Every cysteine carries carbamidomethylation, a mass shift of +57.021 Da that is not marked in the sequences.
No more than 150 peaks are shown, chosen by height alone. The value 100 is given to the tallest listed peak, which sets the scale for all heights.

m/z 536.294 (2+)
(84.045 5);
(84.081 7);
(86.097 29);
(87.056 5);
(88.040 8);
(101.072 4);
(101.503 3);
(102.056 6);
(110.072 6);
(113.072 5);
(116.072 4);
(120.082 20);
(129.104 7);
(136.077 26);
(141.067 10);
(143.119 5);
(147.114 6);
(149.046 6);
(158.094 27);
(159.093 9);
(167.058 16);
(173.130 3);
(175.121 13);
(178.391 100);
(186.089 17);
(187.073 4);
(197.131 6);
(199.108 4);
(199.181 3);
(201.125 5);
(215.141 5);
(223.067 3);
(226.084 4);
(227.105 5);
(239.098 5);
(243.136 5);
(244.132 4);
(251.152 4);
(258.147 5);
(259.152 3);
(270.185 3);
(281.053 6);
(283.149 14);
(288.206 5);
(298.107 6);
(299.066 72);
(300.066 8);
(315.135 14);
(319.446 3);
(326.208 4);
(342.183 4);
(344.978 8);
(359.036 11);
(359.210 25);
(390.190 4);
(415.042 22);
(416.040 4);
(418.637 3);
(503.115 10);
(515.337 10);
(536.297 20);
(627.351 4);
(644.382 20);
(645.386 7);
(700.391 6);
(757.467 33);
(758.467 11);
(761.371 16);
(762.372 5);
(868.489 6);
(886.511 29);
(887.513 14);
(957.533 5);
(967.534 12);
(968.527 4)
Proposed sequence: NAELENLIR
Assignment confidence: almost certain, 99%
Close rivals: none found
Modified residues: none
Formula: C45H78N14O16
Calculated monoisotopic mass: 1070.5720 Da
Share of listed intensity explained: 33%
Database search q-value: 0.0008
Peptide ends: one end was not made by the enzyme
Residues whose order the peaks leave open: N1-A2, N6-L7
Fragment ions:
  84.045 imm E-H2O
  86.097 imm L/I
  87.056 a1
  102.056 imm E
  158.094 a2
  175.121 y1
  186.089 b2
  288.206 y2
  298.107 b3-NH3
  315.135 b3
  515.337 y4
  536.297 precursor 2+
  627.351 y5-NH3
  644.382 y5
  645.386 y5 M+1
  757.467 y6
  758.467 y6 M+1
  868.489 y7-H2O
  886.511 y7
  887.513 y7 M+1

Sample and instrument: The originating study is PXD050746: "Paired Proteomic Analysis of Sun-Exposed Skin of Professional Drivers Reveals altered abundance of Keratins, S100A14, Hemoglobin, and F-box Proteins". Organism: Homo sapiens. Conditions of this sample: material: facial skin (microdermabrasion sample). Proteins were subjected to digestion with trypsin. Instrument used: Orbitrap Fusion Lumos. Fragmentation used: HCD.